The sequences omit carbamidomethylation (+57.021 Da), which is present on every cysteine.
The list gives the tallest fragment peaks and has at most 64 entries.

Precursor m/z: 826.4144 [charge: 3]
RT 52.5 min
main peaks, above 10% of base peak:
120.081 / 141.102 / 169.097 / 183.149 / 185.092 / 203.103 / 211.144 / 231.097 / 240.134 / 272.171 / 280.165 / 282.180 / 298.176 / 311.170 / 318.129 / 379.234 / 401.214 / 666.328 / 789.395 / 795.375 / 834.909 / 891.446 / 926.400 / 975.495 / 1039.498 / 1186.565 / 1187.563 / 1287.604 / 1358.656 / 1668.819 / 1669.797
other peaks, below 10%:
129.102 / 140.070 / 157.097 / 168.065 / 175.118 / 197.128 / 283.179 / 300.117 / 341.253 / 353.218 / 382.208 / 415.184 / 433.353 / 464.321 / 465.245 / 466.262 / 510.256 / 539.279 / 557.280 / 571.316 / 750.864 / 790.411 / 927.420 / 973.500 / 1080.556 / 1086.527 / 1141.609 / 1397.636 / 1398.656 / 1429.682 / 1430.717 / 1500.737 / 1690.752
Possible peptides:
1) TESPLPALPAAAATFLMEQHEPR (prob. 99%)
Modified residues: none
Elemental formula: C110H173N29O34S
Calculated monoisotopic mass: 2476.2420 Da
Mass error: -8.3 ppm
Share of listed intensity explained: 84%
Cleavages seen: 18 of 22
Source protein: BBSome complex member BBS1 (BBS1, Q8NFJ9)
Labelled peaks: y1 (175.118) | y2 (272.171) | y3 (401.214) | y5 (666.328) | y6 (795.375) | y7 (926.400) | y8 (1039.498) | y9 (1186.565) | y10 (1287.604) | y11 (1358.656) | y12 (1429.682) | y13 (1500.737) | y13++ (750.864) | y15 (1668.819) | y15++ (834.909) | y16++ (891.446) | y18++ (975.495) | y20++ (1080.556) | b2 (231.097) | b3 (318.129) | b4 (415.184) | b3-H2O (300.117) | b5-H2O (510.256) | a2 (203.103) | internal-PA-CO (141.102) | internal-SP-CO (157.097) | internal-PA (169.097) | internal-PL-CO (183.149) | internal-SP (185.092) | internal-PL (211.144) | internal-PAA (240.134) | internal-SPL-H2O (280.165) | internal-LPA (282.180) | internal-SPL (298.176) | internal-PAAA (311.170) | internal-ALPA (353.218) | internal-PLPA (379.234) | internal-PAAAA (382.208) | Imm-F (120.081) | y9 13C (1187.563)

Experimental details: The sample was prepared from Homo sapiens. Peptide fragmentation: HCD.